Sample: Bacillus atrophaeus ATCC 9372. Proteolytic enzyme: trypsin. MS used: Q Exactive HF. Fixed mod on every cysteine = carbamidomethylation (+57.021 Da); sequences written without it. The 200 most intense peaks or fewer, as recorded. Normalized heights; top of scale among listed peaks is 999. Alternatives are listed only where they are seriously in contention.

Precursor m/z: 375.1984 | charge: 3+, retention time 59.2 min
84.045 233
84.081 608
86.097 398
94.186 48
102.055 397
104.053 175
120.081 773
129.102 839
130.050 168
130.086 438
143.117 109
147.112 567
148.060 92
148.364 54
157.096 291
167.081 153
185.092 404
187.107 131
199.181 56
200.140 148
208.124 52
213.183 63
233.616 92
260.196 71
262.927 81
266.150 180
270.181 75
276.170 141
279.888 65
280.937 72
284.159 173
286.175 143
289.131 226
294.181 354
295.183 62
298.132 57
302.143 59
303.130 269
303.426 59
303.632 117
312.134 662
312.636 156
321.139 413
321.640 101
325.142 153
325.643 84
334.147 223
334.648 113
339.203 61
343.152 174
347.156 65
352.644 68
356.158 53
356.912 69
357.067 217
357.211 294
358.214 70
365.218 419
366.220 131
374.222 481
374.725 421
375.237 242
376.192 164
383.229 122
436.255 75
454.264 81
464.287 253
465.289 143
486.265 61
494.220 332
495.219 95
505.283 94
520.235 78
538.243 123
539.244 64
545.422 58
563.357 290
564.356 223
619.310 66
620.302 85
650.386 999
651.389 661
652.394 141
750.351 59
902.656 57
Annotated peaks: 147.112: y1 +K, 260.196: y2 +I, 505.283: y4 +MN, 620.302: y5 +D, 276.170: b2 +FK, 619.310: b5 +VED, 750.351: b6 +M, 129.102: y1-H2O, 130.086: y1-NH3, 357.211: y3-NH3, 302.143: y5-NH3++, 486.265: b4-H2O, 84.045: E-H2O immonium, 84.081: K-NH3 immonium, 86.097: L/I immonium, 102.055: E immonium, 104.053: M immonium, 120.081: F immonium, 358.214: y3-NH3 iso1
Likeliest peptide: FKVEDMNIK (0.99)
PTMs: none; Formula: C50H82N12O15S; Backbone bonds with an ion: 6 of 8; Source protein: RNA methyltransferase (BATR1942_01625, A0ABM5LU84); Precursor neutral mass: 1122.573 Da; Stretches of unproven order: F1-K2, V3-E4